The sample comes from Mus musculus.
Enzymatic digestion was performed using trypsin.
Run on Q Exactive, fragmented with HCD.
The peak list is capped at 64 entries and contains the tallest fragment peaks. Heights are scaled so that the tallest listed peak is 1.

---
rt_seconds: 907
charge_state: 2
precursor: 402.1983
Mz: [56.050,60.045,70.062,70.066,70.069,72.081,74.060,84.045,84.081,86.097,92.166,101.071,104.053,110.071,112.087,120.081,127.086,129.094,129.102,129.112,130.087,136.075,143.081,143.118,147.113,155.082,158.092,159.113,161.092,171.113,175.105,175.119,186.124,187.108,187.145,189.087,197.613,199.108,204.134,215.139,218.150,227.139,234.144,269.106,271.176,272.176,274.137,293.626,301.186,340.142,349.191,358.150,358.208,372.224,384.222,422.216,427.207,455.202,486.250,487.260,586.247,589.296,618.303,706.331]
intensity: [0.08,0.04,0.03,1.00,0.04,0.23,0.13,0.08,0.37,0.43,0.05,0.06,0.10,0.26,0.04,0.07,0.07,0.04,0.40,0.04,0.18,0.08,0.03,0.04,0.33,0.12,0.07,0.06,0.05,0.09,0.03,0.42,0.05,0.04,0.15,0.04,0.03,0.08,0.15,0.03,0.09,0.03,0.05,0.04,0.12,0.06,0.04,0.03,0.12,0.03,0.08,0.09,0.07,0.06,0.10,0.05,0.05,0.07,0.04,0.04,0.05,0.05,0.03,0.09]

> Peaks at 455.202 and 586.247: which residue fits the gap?
The peaks are 131.045 apart, matching methionine (M) with residue mass 131.040.

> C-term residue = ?
It is lysine (K).

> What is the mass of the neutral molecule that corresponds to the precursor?
That works out to 802.382 Da: (m/z − 1.00728) × 2.

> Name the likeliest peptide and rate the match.
PGYHMAK
Estimated confidence: high, 99%

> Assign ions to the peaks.
| m/z | ion |
|---|---|
| 147.113 | y1 |
| 218.150 | y2 |
| 349.191 | y3 |
| 486.250 | y4 |
| 706.331 | y6 |
| 155.082 | b2 |
| 455.202 | b4 |
| 586.247 | b5 |
| 293.626 | b5^2 |
| 129.102 | y1-H2O |
| 130.087 | y1-NH3 |
| 127.086 | a2 |
| 427.207 | a4 |
| 340.142 | internal HMA |
| 358.150 | internal GYH |
| 70.066 | imm P |
| 84.081 | imm K-NH3 |
| 104.053 | imm M |
| 110.071 | imm H |
| 136.075 | imm Y |

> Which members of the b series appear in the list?
b2, b4 and b5.

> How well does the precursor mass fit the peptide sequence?
The m/z calculates to 402.1971, so the error is +3.0 ppm.

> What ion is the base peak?
Peak at m/z 70.066, assigned imm P: the immonium ion of proline.

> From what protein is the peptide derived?
Glycogen phosphorylase, muscle form (Pygm, Q9WUB3), residues 612 to 618; number of other genes with the same peptide: 3.